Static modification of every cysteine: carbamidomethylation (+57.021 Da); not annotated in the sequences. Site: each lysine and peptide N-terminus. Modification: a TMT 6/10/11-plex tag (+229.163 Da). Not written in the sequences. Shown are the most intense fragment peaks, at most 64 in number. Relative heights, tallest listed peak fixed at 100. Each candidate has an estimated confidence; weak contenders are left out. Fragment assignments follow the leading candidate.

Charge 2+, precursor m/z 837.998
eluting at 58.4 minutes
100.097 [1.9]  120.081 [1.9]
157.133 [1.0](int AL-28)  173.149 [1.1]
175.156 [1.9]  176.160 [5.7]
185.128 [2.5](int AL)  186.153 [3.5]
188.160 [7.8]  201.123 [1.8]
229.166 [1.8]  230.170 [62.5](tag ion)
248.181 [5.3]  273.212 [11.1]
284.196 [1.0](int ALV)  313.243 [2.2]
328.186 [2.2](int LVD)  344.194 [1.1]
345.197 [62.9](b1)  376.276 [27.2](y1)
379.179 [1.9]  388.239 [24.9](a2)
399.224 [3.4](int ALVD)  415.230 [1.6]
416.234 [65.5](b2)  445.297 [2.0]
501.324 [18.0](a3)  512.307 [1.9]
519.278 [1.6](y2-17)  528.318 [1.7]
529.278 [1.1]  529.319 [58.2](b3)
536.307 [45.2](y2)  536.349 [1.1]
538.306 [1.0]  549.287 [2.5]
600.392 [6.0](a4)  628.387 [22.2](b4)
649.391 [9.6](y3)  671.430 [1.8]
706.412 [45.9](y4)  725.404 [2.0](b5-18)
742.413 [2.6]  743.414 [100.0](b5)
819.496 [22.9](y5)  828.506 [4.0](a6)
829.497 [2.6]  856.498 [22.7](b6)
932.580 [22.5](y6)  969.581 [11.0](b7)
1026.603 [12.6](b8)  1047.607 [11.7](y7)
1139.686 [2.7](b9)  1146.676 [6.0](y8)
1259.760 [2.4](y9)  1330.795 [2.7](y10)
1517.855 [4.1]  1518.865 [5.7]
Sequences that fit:
#1 DALVDIIGICK, 0.99
Chemical formula: C69[13C]8H133N15[15N]2O21S | Calculated mass: 1673.9792 Da | Explained intensity: 90% | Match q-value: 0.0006 | Protein: Replication protein A 70 kDa DNA-binding subunit (Rpa1, Q8VEE4) | Residues: 323-333 | Species: Mus musculus | Measured neutral mass: 1673.981 Da | Order not shown by the fragments: none

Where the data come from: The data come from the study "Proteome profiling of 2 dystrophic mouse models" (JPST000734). Species sampled: Mus musculus. Sample conditions: strain: C57BL/6 background; material: tibialis anterior muscle; health: mixed: healthy and Duchenne muscular dystrophy models; time: 16 weeks of age; multiplexed genotypes: wild type, mdx, mdx52 (3 mice each); fraction: IEF fraction 23. Proteolysis was carried out with trypsin. Spectra were acquired by HCD fragmentation; the instrument was Q Exactive.